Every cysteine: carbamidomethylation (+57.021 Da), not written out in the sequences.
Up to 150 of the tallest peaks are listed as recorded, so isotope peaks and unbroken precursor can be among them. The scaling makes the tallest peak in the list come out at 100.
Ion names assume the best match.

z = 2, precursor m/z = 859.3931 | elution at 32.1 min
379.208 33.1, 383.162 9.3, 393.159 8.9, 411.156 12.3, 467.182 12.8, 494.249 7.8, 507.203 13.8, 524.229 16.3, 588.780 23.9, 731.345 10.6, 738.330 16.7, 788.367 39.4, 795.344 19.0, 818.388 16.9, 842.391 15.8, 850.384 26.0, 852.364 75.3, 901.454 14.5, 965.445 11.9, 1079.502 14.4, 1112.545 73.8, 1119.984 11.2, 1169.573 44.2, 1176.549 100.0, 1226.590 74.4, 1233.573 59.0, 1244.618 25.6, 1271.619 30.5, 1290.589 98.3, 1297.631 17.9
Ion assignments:
379.208 y3
738.330 y6
795.344 y7
852.364 y8
965.445 y9
1079.502 y11
1176.549 y12
588.780 y12 2+
1233.573 y13
1290.589 y14
731.345 y7-CH4SO
788.367 y8-CH4SO
901.454 y9-CH4SO
1112.545 y12-CH4SO
1169.573 y13-CH4SO
1226.590 y14-CH4SO
1297.631 y15-CH4SO
411.156 b6-NH3
524.229 b8-H2O
850.384 parent-H2O 2+
Potential peptides:
1. GGQGGAGGPGGLGGPM[Oxidation]DFGR: 90%
Formula: C70H108N24O25S
Precursor mass error: +4.6 ppm
Intensity explained: 84%
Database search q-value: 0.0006
Residues the ladder does not order: G1-A6, P15-D17, F18-R20

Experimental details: The material is from Arabidopsis thaliana. Digest: trypsin. Recorded on Q Exactive.